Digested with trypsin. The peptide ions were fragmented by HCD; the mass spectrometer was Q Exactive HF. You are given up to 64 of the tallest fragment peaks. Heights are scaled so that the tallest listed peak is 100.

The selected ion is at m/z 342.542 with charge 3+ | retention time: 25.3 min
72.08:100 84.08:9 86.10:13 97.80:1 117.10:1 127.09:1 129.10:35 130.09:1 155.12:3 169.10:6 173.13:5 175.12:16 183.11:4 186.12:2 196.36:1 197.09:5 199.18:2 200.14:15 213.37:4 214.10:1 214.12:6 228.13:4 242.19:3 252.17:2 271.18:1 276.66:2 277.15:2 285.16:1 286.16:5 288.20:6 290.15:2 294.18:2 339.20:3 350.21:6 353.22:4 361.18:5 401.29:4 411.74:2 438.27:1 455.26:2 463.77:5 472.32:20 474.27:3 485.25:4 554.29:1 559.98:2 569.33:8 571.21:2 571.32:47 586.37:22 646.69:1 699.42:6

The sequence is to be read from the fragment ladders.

Given a precursor m/z of 342.542 and a charge of 3+, the neutral mass equals 1024.604 Da.

y ions in order from the C-terminus, measured from water plus a proton (19.018):
y1 175.12: +156.10 = R
y2 290.15: +115.03 = D
y3 361.18: +71.03 = A
y4 474.27: +113.09 = L/I
y5 571.32: +97.05 = P
y6 699.42: +128.10 = K
Final y -> MH+: 326.19 = an unassigned stretch

These singly charged ions give only part of the sequence: [326.19 Da]KPLADR. Each L may be isoleucine.

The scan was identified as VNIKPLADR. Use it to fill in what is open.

326.19 Da is VNI, whose residues add up to 326.195.
Total: 1024.603 Da calculated, 1024.604 Da from the precursor.

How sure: almost certain
Interpreted peaks: y1 175.12; y2 290.15; y3 361.18; y4 474.27; y5 571.32; y5++ 286.16; y6 699.42; y6++ 350.21; y8++ 463.77; b2 214.12; y5-NH3 554.29; y5-H2O++ 277.15; y8-NH3++ 455.26; b2-NH3 197.09; b4-NH3 438.27; a2 186.12; int NI-CO 200.14; int NI 228.13; int IK 242.19; Imm-V 72.08; Imm-K-NH3 84.08; Imm-L/I 86.10